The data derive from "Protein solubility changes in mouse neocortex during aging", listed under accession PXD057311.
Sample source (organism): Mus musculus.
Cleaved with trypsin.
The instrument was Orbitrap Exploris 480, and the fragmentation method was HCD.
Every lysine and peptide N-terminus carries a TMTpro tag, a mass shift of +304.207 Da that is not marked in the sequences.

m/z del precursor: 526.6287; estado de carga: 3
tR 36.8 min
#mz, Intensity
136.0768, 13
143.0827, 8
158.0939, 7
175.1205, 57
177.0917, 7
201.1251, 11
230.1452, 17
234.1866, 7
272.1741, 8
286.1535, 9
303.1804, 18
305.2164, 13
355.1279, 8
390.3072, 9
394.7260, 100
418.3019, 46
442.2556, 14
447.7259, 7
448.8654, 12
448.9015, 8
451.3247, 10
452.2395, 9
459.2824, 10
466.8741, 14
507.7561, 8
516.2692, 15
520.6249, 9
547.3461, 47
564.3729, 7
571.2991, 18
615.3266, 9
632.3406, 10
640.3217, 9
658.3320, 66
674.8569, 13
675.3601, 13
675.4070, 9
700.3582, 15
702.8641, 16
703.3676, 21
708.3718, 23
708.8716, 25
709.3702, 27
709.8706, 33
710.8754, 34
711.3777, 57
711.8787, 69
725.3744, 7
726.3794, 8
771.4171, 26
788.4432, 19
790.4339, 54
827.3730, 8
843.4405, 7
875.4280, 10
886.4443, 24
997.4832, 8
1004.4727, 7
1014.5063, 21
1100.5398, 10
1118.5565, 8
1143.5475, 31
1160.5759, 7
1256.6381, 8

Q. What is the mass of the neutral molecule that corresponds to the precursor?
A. The value is 1576.864 Da, the product of (m/z − 1.00728) and 3.

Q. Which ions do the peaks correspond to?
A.
175.1205  y1
303.1804  y2
459.2824  y3
230.1452  y3^2
675.3601  y5
788.4432  y6
394.7260  y6^2
452.2395  y7^2
516.2692  y8^2
1160.5759  y9
418.3019  b1
547.3461  b2
675.4070  b3
790.4339  b4
158.0939  y1-17
286.1535  y2-17
442.2556  y3-17
571.2991  y4-17
658.3320  y5-17
771.4171  y6-17
886.4443  y7-17
1014.5063  y8-17
507.7561  y8-17^2
1143.5475  y9-17
390.3072  a1
520.6249  prec-18^3
201.1251  int(LS)
305.2164  whole tag

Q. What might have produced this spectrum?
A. LEQDLSERQR
Assignment confidence: almost certain, 99%

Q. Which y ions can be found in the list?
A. y1, y2, y3, y5, y6, y7, y8 and y9.

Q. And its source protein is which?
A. E3 ubiquitin-protein ligase LRSAM1 (Lrsam1, Q80ZI6), residues 306 to 315.

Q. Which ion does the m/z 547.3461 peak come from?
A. What appears at m/z 547.3461 is b2, namely the first 2 residues (LE), charge 1+.

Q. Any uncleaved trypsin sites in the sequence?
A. After R8; 1 in total.